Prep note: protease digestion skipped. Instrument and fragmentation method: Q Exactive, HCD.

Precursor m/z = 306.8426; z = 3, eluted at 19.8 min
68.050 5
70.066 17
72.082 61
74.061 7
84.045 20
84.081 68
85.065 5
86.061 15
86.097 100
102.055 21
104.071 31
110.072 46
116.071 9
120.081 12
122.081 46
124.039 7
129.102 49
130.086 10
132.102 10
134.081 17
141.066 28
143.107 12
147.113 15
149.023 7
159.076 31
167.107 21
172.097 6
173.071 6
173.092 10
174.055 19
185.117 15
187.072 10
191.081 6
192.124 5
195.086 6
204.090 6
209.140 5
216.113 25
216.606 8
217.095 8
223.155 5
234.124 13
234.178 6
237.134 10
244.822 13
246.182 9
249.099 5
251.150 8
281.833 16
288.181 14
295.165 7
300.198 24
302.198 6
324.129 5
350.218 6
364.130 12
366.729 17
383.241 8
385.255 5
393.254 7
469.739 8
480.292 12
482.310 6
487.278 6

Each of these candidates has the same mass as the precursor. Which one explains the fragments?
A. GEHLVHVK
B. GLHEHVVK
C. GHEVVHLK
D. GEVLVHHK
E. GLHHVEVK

A = GEHLVHVK. Matches (b and y ions) = 9 for A, 4 for B, 4 for C, 4 for D and 3 for E.

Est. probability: 0.99
Peak labels: 72.082 [imm V], 74.061 [y1++], 84.045 [imm E-H2O], 84.081 [imm K-NH3], 86.097 [imm L/I], 102.055 [imm E], 110.072 [imm H], 129.102 [y1-H2O], 130.086 [y1-NH3], 147.113 [y1], 159.076 [a2], 187.072 [b2], 192.124 [y3++], 244.822 [y6+++], 246.182 [y2], 324.129 [b3], 350.218 [internal-HLV], 366.729 [y6++], 383.241 [y3], 482.310 [y4], 487.278 [internal-HLVH]